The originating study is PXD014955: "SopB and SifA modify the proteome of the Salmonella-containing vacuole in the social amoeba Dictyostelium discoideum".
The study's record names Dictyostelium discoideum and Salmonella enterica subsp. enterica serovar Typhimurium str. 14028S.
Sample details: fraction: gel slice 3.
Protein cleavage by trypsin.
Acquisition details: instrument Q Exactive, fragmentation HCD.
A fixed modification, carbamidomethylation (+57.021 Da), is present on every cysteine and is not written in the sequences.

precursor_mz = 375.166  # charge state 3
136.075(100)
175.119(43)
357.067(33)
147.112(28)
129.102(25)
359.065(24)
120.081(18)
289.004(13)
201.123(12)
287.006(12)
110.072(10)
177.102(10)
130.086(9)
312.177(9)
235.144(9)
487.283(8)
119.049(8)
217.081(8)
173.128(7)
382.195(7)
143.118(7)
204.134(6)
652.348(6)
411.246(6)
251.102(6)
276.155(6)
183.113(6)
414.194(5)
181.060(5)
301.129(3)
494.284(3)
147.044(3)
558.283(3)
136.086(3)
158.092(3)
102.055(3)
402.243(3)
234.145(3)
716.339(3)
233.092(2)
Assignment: YDESAM[Oxidation]VHR (0.99)
Modifications: oxidation on M6
Elemental formula: C46H70N14O17S
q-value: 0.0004
Precursor neutral mass: 1122.476 Da
Assignments: y1 = 175.119 | y2 = 312.177 | y3 = 411.246 | y4 = 558.283 | y6 = 716.339 | y1-NH3 = 158.092 | y4-CH4SO = 494.284 | y6-CH4SO = 652.348 | y7-H2O^2 = 414.194 | a2 = 251.102 | imm E = 102.055 | imm H = 110.072 | imm Y = 136.075